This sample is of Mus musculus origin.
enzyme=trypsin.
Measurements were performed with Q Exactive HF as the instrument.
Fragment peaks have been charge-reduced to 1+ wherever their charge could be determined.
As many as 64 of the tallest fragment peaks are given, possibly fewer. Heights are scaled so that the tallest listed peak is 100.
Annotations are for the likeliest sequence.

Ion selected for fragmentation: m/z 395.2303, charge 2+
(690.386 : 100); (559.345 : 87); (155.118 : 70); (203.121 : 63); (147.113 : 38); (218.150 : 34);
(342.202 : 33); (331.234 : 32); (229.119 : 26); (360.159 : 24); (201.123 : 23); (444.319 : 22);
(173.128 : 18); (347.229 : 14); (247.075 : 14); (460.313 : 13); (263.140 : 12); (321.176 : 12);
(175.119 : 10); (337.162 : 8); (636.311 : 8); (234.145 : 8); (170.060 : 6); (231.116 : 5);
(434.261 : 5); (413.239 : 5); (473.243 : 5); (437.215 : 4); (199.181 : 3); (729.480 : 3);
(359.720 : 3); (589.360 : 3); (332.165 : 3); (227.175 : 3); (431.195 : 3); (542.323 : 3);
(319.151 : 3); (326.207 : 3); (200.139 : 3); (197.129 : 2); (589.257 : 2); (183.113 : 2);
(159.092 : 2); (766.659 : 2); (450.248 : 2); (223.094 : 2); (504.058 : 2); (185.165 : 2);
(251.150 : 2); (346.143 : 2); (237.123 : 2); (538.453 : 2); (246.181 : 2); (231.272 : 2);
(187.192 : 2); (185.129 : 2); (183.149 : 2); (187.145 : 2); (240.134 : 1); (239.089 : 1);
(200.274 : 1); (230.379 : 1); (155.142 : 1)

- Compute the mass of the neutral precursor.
  With 1.00728 as the proton mass, (m/z − 1.00728) × 2 = 788.446 Da.

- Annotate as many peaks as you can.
  147.113 -> y1, 218.150 -> y2, 331.234 -> y3, 444.319 -> y4, 559.345 -> y5, 690.386 -> y6, 231.116 -> b2, 346.143 -> b3, 200.139 -> y2-H2O, 201.123 -> y2-NH3, 542.323 -> y5-NH3, 203.121 -> a2, 185.129 -> internal-LA, 199.181 -> internal-IL-CO, 227.175 -> internal-IL, 229.119 -> internal-DI, 247.075 -> internal-MD, 342.202 -> internal-DIL, 360.159 -> internal-MDI, 413.239 -> internal-DILA, 473.243 -> internal-MDIL

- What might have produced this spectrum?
  VMDILAK
Match confidence: firm
Also possible: none in contention